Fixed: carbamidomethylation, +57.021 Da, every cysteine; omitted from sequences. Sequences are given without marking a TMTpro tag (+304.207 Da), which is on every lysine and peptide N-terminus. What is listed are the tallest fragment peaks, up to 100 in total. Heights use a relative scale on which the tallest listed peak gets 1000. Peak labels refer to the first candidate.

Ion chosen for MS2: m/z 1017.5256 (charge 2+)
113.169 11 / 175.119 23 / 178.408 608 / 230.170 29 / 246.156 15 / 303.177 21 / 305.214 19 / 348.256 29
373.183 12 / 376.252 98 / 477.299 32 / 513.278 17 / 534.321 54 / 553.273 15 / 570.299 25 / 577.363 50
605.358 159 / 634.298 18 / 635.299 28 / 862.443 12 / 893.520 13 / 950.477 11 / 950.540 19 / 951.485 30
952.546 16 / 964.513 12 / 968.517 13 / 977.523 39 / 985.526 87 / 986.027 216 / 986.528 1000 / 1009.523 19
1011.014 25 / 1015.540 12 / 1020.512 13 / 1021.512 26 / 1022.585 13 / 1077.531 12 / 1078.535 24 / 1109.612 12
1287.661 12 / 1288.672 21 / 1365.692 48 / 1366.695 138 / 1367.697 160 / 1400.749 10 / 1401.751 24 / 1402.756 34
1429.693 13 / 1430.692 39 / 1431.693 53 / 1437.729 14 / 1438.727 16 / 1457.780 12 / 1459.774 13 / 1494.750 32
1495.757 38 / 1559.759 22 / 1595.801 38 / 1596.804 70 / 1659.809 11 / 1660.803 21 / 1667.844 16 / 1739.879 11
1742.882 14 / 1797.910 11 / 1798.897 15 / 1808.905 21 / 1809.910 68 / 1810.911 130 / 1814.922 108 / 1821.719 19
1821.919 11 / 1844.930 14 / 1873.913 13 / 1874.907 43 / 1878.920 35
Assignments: [(605.358, "b4+"), (376.252, "b1+"), (985.526, "prec-CH4SO++"), (534.321, "b3+"), (577.363, "a4+"), (1365.692, "y14-CH4SO+"), (477.299, "b2+"), (348.256, "a1+"), (570.299, "y6-CH4SO+"), (175.119, "y1+"), (950.540, "y10-CH4SO+"), (305.214, "intact tag"), (634.298, "y6+"), (513.278, "y5-CH4SO+"), (246.156, "y2+"), (1020.512, "b8+"), (1429.693, "y14+"), (893.520, "y9-CH4SO+"), (1287.661, "b11+"), (1457.780, "b13+"), (862.443, "b6+"), (1077.531, "b9+"), (1400.749, "b12+")]
Likeliest peptide: ATGAPCSAGPLLGPSM[+15.9949]AR (0.90)
Elemental formula: C79[13C]7H145N23[15N]2O27S2 | Theoretical neutral mass: 2033.0359 Da | Error: +0.4 ppm | Share of listed intensity explained: 19% | Cleavages seen: 12 of 17 | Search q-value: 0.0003 | Protein's organism: Homo sapiens | Order not fixed by the main ion series: P5-C6, S7-A8, P10-L11, P14-M16

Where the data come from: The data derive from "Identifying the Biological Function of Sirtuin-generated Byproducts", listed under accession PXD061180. The sample material stems from Homo sapiens. Sample conditions: strain: HCT116; material: cell lysate; extract: soluble fraction after 48-58 °C heat gradient; multiplexed treatments: water control, O-acetyl-ADP-ribose, ADP-ribose, nicotinamide, NAD, AMP (1 mM each). Enzyme used for proteolysis: trypsin. Instrument: Orbitrap Fusion Lumos, HCD.